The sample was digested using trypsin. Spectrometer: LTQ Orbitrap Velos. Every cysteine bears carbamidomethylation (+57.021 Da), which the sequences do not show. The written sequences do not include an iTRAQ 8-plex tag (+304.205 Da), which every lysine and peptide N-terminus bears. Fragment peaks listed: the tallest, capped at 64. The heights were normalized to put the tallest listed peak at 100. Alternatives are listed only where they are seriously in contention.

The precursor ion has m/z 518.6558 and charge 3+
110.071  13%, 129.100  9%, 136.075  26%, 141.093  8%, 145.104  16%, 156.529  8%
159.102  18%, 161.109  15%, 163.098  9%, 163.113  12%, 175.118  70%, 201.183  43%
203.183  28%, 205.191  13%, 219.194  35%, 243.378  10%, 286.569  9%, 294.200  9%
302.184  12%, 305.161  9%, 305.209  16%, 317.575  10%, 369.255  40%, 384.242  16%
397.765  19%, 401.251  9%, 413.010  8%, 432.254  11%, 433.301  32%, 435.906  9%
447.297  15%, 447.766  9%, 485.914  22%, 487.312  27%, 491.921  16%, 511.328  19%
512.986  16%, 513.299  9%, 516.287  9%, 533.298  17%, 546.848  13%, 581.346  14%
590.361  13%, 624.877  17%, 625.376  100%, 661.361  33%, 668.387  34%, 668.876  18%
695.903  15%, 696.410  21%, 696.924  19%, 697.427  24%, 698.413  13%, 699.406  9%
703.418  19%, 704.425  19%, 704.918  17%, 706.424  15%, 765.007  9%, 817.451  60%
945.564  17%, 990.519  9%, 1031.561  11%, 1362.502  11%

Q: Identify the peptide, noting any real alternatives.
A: KGVQASSLR
Conf.: very strong, 99%

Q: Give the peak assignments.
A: {"175.118": "y1", "305.209": "cleaved tag", "369.255": "b1++", "397.765": "b2++", "447.297": "b3++", "511.328": "b4++", "512.986": "p-NH3+++", "533.298": "y5", "546.848": "b5++", "581.346": "b6-H2O++", "590.361": "b6++", "624.877": "b7-H2O++", "625.376": "b7-NH3++", "661.361": "y6", "817.451": "y8"}

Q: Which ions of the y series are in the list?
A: y1, y5, y6 and y8.

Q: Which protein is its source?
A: Ubiquitin-like domain-containing protein (PTTT1_LOCUS14110, A0A8J9S3P1), residues 23 to 31.

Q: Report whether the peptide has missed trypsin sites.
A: 1 altogether: after K1.